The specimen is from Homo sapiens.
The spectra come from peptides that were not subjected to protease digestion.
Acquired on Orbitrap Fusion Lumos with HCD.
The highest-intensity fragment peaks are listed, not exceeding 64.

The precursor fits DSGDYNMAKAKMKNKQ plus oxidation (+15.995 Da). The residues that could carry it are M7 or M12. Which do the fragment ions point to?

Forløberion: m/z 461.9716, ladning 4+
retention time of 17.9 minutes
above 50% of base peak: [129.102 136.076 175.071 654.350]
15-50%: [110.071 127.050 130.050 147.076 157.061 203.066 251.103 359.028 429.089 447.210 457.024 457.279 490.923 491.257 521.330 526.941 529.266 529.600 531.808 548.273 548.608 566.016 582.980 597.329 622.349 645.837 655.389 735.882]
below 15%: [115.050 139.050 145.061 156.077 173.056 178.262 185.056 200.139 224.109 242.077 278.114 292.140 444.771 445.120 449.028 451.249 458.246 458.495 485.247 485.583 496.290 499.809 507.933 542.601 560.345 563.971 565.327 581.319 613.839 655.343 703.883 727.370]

A fit to y8^2+ at 496.290 and y9^2+ at 531.808 is obtained with M12 and not with M7. DSGDYNMAKAKM[+15.9949]KNKQ, modified at M12.

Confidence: confident
Fragment assignments: 147.08: y1; 496.29: y8^2+; 531.81: y9^2+; 597.33: y10^2+; 654.35: y11^2+; 735.88: y12^2+; 490.92: y12^3+; 529.27: y13^3+; 548.27: y14^3+; 203.07: b2; 130.05: y1-17; 499.81: y9-64^2+; 565.33: y10-64^2+; 622.35: y11-64^2+; 645.84: y11-17^2+; 703.88: y12-64^2+; 727.37: y12-17^2+; 185.06: b2-18; 242.08: b3-18; 175.07: a2; 127.05: int. SG-18; 145.06: int. SG; 173.06: int. GD; 200.14: int. AK; 278.11: int. YN; 136.08: imm Y; 491.26: y12^3+ isotope; 529.60: y13^3+ isotope; 548.61: y14^3+ isotope